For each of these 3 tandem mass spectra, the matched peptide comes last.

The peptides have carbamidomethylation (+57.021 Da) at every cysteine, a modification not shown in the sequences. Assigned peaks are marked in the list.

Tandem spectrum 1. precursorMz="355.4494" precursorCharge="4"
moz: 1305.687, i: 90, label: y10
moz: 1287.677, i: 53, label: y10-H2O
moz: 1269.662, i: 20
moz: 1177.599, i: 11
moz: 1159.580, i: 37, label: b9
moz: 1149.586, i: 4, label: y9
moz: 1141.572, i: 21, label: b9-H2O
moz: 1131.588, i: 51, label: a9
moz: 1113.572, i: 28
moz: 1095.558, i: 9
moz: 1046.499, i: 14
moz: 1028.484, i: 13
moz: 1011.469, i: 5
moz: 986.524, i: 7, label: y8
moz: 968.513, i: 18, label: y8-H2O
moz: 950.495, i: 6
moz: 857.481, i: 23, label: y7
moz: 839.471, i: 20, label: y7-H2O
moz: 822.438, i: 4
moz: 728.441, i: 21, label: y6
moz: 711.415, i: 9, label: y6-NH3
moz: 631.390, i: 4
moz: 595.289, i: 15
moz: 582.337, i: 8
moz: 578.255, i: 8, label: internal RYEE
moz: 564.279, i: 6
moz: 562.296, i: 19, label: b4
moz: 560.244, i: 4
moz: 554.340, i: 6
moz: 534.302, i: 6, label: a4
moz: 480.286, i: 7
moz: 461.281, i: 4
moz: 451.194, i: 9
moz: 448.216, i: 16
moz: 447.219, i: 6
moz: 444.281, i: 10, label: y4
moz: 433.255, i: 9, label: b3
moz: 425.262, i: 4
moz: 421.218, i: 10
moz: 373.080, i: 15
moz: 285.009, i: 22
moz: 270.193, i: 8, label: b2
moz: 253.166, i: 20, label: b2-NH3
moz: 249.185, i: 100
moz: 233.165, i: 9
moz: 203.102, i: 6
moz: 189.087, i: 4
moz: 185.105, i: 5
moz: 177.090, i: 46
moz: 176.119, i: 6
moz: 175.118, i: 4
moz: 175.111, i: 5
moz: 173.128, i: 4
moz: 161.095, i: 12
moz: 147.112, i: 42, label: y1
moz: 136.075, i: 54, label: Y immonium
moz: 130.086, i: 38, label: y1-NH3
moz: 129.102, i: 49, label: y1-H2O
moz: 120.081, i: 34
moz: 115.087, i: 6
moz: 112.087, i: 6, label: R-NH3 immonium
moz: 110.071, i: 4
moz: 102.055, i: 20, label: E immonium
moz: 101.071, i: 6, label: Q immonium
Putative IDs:
- IRYEEQRPSLK (confidence 0.99)

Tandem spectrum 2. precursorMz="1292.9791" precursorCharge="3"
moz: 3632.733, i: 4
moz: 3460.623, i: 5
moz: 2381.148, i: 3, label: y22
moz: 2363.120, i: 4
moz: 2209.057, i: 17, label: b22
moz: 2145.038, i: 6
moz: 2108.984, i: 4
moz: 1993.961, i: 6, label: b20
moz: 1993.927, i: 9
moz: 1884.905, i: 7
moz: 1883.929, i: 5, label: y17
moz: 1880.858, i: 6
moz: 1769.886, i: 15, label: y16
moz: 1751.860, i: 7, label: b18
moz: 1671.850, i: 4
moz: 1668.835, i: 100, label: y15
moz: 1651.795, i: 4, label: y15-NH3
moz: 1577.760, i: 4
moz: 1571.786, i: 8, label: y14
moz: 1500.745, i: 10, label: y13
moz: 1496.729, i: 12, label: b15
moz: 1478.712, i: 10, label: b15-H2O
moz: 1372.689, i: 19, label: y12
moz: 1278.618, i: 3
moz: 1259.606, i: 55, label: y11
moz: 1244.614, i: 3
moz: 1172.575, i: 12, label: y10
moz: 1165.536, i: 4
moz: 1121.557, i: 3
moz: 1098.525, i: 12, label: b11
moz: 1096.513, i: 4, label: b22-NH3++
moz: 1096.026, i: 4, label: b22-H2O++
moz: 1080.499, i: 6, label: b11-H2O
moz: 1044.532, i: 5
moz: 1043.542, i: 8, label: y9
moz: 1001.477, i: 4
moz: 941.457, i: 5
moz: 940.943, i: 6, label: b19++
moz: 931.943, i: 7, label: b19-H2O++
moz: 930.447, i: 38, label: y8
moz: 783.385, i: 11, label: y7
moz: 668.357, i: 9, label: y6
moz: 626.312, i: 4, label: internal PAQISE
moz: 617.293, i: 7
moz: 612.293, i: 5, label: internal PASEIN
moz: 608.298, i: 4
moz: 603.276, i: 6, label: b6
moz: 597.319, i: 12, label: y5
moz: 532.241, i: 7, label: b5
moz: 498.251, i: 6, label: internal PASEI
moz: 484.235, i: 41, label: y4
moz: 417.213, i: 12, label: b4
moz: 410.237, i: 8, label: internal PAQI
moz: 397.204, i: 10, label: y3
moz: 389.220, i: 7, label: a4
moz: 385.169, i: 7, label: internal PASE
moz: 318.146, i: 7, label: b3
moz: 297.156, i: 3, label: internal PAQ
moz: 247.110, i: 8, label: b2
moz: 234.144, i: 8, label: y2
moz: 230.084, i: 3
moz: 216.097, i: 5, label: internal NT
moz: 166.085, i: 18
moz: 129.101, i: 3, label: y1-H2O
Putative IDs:
- VM[+15.9949]AVDALASSHPLSTPASEINTPAQISELFDAISYSK (confidence 0.99)

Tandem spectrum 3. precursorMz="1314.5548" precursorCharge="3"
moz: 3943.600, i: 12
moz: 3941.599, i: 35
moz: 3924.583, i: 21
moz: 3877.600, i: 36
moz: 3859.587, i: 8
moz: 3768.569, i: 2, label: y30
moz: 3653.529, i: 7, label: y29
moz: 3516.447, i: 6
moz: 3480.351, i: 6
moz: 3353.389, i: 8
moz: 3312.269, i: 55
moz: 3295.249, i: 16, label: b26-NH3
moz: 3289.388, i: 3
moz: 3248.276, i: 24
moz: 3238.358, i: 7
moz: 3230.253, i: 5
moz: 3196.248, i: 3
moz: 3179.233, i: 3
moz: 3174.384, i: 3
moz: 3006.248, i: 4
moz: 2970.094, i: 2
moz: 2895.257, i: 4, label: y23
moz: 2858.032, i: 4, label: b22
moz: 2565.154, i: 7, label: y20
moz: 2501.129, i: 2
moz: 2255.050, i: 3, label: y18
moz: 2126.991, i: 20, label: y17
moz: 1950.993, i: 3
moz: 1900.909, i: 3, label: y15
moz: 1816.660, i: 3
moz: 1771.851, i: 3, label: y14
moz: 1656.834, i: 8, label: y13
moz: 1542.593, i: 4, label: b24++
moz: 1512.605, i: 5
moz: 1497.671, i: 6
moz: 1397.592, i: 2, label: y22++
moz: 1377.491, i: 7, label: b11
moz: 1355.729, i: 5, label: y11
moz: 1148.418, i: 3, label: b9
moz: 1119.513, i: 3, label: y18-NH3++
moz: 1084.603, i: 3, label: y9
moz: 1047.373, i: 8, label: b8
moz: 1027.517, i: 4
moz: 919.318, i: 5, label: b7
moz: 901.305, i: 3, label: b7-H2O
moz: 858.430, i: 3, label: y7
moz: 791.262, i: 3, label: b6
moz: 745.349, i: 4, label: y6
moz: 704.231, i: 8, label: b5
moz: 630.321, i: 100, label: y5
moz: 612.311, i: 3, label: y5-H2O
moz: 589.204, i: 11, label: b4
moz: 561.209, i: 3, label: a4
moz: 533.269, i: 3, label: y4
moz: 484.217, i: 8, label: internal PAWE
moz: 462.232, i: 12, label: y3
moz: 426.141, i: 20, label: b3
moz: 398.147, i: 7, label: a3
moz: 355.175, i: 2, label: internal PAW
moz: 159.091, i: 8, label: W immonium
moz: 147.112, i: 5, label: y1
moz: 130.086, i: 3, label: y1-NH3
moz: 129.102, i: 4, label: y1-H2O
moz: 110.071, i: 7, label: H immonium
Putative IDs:
- [+42.0106]-MDHYDSQQTNDYM[+15.9949]QPEEDWDRDLLLDPAWEK (confidence 0.99)

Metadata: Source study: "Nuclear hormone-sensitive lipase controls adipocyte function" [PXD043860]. Species: Homo sapiens. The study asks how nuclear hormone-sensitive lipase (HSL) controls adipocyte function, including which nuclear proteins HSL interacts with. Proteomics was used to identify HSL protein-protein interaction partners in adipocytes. Protease for the digest: trypsin. Acquisition was done on Q Exactive. The peak lists were processed by MaxQuant, which moves fragments of known charge to their 1+ m/z.